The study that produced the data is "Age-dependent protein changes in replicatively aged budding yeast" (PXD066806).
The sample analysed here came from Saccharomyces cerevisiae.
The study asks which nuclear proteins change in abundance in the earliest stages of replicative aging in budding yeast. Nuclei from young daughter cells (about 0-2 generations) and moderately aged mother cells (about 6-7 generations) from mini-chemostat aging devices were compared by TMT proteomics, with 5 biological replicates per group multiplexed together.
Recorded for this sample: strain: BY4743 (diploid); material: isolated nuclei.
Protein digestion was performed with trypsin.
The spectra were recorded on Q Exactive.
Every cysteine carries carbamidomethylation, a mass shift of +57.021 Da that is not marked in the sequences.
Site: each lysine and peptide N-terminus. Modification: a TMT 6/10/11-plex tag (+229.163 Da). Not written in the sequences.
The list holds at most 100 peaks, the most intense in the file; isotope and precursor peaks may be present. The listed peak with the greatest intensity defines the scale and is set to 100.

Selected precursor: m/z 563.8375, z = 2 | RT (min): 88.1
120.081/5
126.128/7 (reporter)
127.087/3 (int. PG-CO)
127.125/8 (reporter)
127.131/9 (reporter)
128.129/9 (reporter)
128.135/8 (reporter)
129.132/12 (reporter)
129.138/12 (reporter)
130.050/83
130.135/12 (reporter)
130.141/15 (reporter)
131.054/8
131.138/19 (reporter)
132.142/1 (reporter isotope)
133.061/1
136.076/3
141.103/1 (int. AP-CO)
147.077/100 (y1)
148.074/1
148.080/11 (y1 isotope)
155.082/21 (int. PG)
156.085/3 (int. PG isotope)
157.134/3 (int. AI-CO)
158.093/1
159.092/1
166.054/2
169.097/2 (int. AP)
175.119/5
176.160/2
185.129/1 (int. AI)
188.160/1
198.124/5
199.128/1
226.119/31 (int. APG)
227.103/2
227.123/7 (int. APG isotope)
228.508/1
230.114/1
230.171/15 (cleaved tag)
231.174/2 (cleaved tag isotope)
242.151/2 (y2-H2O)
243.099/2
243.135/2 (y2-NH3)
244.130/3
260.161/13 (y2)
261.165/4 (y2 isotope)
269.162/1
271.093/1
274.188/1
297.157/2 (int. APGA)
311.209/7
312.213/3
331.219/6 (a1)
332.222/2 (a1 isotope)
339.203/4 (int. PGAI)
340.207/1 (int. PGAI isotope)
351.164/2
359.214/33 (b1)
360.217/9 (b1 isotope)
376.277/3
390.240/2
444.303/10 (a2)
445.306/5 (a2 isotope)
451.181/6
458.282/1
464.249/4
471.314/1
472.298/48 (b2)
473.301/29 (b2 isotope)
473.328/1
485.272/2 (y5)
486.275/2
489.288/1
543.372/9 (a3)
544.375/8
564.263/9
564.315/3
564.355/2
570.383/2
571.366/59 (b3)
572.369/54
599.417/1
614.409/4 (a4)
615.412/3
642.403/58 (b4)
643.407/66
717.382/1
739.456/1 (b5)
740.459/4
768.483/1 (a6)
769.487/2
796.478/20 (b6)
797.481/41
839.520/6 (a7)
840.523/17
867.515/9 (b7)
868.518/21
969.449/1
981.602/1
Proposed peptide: ELVAPGAIQ (firm, 99%)
Theoretical neutral mass: 1125.6597 Da
Precursor error: +0.7 ppm
Explained intensity: 62%
Source protein: Multifunctional protein URA2 (URA2, P07259)
Residues: 1891-1899
Organism: Saccharomyces cerevisiae
Precursor neutral mass: 1125.660 Da
Termini: one end was not made by the enzyme